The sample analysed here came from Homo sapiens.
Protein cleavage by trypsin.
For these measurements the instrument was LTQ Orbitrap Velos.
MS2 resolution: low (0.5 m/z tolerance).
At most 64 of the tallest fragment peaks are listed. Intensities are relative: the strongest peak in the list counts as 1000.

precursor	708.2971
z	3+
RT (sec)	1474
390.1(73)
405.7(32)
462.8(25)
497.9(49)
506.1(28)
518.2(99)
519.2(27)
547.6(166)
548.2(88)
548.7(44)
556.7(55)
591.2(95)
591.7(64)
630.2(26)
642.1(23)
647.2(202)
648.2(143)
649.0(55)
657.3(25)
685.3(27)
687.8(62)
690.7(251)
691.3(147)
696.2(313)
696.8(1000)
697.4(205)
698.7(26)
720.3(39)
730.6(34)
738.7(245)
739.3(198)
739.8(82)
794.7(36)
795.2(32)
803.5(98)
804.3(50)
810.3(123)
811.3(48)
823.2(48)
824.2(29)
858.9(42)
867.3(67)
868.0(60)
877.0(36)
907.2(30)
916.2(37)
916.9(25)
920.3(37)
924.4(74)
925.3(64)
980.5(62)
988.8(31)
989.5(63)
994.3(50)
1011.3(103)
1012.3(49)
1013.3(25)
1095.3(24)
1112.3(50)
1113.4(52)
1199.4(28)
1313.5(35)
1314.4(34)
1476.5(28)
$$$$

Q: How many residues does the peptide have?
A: The peptide is 18 residues long.

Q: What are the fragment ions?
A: 390.1 (y3) | 405.7 (y6++) | 462.8 (y7++) | 518.2 (y4) | 519.2 (y4 M+1) | 547.6 (b10-H2O++ or y9-H2O++) | 591.2 (b11-H2O++) | 630.2 (y5-NH3) | 647.2 (y5) | 657.3 (b12++) | 720.3 (b6) | 738.7 (b13++) | 803.5 (b14++) | 810.3 (y6) | 811.3 (y6 M+1) | 823.2 (b7) | 824.2 (b7 M+1) | 867.3 (b15++) | 920.3 (y15++) | 924.4 (y7) | 988.8 (b17++) | 1011.3 (y8 or b9) | 1199.4 (b11) | 1313.5 (b12) | 1314.4 (b12 M+1) | 1476.5 (b13)

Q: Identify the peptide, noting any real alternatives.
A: [Gln->pyro-Glu]-QDGHLWCSTTSNYEQDQK [99%]

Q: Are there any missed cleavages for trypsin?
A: No missed sites.

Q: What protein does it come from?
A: Fibronectin (FN1, P02751), residues 380 to 397.

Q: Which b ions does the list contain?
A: b6, b7, b11, b12, b13, b14, b15 and b17.